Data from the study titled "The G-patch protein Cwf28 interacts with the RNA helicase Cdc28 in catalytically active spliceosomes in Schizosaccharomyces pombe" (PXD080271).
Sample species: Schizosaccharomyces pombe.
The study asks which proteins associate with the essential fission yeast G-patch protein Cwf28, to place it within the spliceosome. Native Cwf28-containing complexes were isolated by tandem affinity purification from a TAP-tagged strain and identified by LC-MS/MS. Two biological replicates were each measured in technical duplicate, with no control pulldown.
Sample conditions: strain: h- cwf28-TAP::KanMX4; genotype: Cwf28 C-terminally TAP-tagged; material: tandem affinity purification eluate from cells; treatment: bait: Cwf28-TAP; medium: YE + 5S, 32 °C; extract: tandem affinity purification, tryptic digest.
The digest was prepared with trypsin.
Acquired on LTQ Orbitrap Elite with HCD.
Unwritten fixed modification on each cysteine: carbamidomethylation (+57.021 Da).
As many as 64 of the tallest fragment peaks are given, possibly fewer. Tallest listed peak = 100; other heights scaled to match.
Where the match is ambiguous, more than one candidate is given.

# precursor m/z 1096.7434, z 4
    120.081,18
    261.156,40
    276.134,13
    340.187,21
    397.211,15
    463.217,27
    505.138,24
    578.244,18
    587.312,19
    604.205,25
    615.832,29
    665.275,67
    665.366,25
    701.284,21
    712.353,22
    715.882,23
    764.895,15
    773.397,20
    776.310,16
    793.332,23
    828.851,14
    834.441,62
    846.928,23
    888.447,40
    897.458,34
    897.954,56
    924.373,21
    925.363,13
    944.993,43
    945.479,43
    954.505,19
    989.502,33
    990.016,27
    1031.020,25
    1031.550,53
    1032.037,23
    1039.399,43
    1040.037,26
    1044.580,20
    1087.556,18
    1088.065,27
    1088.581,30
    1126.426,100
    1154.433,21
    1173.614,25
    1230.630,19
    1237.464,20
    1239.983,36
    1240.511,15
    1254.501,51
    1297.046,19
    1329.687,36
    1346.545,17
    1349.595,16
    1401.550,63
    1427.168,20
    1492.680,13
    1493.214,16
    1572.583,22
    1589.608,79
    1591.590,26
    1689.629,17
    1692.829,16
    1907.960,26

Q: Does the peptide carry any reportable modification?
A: None to report.

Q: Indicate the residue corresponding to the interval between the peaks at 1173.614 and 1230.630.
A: The gap amounts to 57.016; the matching residue is glycine (G) at residue mass 57.021.

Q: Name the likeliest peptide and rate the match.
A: LLHGNALDPLEGVTDFTIATICNDDVGMFQSDMQSDSDNK
Conf.: 99%
Other candidates: none close

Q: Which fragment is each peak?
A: 120.081 immonium F, 261.156 y2, 276.134 int. FQ, 340.187 int. PLE, 463.217 y4, 578.244 y5, 587.312 b11^2, 615.832 b12^2, 665.275 y6, 665.366 b13^2, 701.284 y12^2, 715.882 b14^2, 764.895 b15-NH3^2, 773.397 b15^2, 776.310 y7-NH3, 793.332 y7, 834.441 b8, 846.928 b16^2, 888.447 b17-H2O^2, 897.458 b17^2, 897.954 b17^2+i, 924.373 y8, 944.993 b18-H2O^2, 945.479 b18-NH3^2, 989.502 b19^2, 1031.020 b20-H2O^2, 1039.399 y9, 1040.037 b20^2, 1044.580 b10, 1088.065 b21-NH3^2, 1126.426 y10, 1173.614 b11, 1230.630 b12, 1237.464 y11-NH3, 1254.501 y11, 1346.545 y24^2, 1401.550 y12, 1572.583 y14-NH3, 1589.608 y14, 1692.829 b16

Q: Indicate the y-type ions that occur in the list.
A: y2, y4, y5, y6, y7, y8, y9, y10, y11, y12, y14 and y24.

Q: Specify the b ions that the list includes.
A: b8, b10, b11, b12, b13, b14, b15, b16, b17, b19 and b20.

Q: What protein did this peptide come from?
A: Pre-mRNA-splicing factor cwf11 (cwf11, O94508), residues 542 to 581.

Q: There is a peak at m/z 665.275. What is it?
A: m/z: 665.275 | Ion: y6 | Description: the last 6 residues (SDSDNK), charge 1+